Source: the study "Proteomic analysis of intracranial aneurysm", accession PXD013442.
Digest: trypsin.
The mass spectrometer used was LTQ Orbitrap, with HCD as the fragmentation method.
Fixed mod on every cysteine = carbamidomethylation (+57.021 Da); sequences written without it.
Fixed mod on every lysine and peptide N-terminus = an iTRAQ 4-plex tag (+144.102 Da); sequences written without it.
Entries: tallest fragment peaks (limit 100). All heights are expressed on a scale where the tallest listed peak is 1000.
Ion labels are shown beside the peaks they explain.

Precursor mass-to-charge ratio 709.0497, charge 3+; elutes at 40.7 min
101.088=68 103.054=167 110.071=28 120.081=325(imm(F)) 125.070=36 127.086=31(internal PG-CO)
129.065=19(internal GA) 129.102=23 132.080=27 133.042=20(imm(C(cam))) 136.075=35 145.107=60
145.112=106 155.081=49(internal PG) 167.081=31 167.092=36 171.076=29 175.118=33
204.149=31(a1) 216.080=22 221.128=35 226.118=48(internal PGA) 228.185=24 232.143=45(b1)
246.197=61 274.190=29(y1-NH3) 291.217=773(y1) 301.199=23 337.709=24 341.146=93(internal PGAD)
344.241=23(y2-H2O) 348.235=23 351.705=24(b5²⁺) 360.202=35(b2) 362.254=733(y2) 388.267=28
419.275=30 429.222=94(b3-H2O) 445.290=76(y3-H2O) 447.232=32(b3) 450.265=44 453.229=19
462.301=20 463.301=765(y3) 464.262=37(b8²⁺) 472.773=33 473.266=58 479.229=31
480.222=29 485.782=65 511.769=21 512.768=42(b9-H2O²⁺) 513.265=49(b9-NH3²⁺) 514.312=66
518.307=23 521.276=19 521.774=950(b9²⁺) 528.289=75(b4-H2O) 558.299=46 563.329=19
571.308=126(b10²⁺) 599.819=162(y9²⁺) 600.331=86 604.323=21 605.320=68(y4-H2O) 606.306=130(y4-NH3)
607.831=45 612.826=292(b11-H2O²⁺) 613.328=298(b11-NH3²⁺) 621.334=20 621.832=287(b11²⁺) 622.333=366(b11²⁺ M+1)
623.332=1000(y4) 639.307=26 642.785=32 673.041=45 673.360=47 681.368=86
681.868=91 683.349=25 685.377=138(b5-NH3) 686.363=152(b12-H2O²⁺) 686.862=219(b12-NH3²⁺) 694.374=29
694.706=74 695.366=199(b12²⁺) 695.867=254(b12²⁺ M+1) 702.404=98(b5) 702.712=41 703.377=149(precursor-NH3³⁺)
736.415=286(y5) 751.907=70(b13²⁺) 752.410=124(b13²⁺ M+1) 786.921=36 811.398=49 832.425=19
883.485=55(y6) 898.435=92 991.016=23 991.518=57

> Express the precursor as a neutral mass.
Mass (neutral) 2124.127 Da, computed as (m/z − 1.00728) × 3.

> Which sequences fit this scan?
SQSVRPGADVTFICTAK
Conf.: near certain

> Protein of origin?
Basement membrane-specific heparan sulfate proteoglycan core protein (HSPG2, P98160), residues 1780 to 1796.

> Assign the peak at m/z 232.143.
What appears at m/z 232.143 is b1, namely the first residue (S), charge 1+.

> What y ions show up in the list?
y1, y2, y3, y4, y5, y6 and y9.